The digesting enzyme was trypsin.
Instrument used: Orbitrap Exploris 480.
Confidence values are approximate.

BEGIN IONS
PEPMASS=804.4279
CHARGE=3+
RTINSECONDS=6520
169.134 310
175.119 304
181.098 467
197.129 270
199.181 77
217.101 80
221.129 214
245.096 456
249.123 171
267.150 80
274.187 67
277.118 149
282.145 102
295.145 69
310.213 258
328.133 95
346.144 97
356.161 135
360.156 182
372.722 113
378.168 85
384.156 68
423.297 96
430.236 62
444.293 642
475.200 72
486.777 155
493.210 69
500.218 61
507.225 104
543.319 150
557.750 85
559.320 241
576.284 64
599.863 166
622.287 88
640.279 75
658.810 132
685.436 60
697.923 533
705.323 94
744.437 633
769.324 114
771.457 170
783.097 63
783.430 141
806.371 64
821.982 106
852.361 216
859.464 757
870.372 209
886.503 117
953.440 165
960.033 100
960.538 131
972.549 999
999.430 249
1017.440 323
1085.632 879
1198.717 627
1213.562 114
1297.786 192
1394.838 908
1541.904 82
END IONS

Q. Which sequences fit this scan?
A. M[+15.9949]PTFFETFPVLLLDK[+57.0215]DGIVR
Probability correct: 85%
Competing matches: something else (confidence 15%)

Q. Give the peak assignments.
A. internal PV-28 = 169.134, y1 = 175.119, b2-64 = 181.098, internal PV = 197.129, a2 = 217.101, internal TF-28 = 221.129, b2 = 245.096, internal TF = 249.123, internal FF-28 = 267.150, y2 = 274.187, internal FE = 277.118, b3-64 = 282.145, internal FF = 295.145, internal PVL = 310.213, b3-18 = 328.133, b3 = 346.144, internal FET-18 = 360.156, y6^2 = 372.722, internal FET = 378.168, internal PVLL = 423.297, y7^2 = 430.236, y4 = 444.293, b4-18 = 475.200, y8^2 = 486.777, b4 = 493.210, y9^2 = 543.319, y5 = 559.320, b5-64 = 576.284, y10^2 = 599.863, internal PTFFE = 622.287, b5 = 640.279, y12^2 = 697.923, b6-64 = 705.323, y6 = 744.437, b6 = 769.324, y13^2 = 771.457, parent-64^3 = 783.097, parent-64^3 13C = 783.430, b7-64 = 806.371, y14^2 = 821.982, b7-18 = 852.361, y7 = 859.464, b7 = 870.372, y15^2 = 886.503, b8-64 = 953.440, y16^2 = 960.033, y16^2 13C = 960.538, y8 = 972.549, b8-18 = 999.430, b8 = 1017.440, y9 = 1085.632, y10 = 1198.717, b10 = 1213.562, y11 = 1297.786, y12 = 1394.838, y13 = 1541.904

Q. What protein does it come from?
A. Photosystem II CP47 reaction center protein (psbB, P37255), residues 359 to 378.